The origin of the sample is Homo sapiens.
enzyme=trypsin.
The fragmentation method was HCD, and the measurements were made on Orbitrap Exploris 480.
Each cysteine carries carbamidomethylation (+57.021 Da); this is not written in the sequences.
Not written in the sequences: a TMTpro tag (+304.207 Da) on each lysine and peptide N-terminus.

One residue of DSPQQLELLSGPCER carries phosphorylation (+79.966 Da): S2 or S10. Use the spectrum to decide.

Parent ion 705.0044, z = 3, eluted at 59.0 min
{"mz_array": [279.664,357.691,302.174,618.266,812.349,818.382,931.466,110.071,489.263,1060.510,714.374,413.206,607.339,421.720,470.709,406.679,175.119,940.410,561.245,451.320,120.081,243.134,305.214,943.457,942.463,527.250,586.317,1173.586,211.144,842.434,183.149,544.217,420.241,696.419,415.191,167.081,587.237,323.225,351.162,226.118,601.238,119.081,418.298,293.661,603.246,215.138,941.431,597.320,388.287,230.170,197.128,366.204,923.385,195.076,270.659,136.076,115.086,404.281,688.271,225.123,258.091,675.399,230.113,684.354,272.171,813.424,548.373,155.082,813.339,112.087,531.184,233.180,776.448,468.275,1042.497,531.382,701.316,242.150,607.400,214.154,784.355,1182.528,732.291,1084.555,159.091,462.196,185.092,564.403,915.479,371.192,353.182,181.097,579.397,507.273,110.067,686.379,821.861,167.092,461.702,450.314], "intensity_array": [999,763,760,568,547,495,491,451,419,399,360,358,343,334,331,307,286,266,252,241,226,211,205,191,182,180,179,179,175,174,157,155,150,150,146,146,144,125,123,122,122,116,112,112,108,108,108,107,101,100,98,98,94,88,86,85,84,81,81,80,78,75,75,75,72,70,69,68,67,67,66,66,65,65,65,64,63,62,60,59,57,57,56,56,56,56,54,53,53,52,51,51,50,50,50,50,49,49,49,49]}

It is on S2, making the peptide DS(ph)PQQLELLSGPCER. With the modification on S2 there is a fit to b4 at 812.349, y7 at 818.382 and y8 at 931.466; with it on S10 there is not.

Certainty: very strong
Ions assigned: y1 at 175.12 | y4 at 561.25 | y5 at 618.27 | y7 at 818.38 | y8 at 931.47 | y9 at 1060.51 | y10 at 1173.59 | b1 at 420.24 | b2 at 587.24 | b4 at 812.35 | b5 at 940.41 | b7 at 1182.53 | y4-NH3 at 544.22 | y5-NH3 at 601.24 | y6-NH3 at 688.27 | y9-H2O at 1042.50 | b2-H3PO4 at 489.26 | b3-H3PO4 at 586.32 | b4-H3PO4 at 714.37 | b5-H3PO4 at 842.43 | b5-NH3 at 923.39 | b7-H3PO4 at 1084.56 | a4 at 784.36 | internal QLE-H2O at 353.18 | internal QLE at 371.19 | imm R-NH3 at 112.09 | cleaved tag at 305.21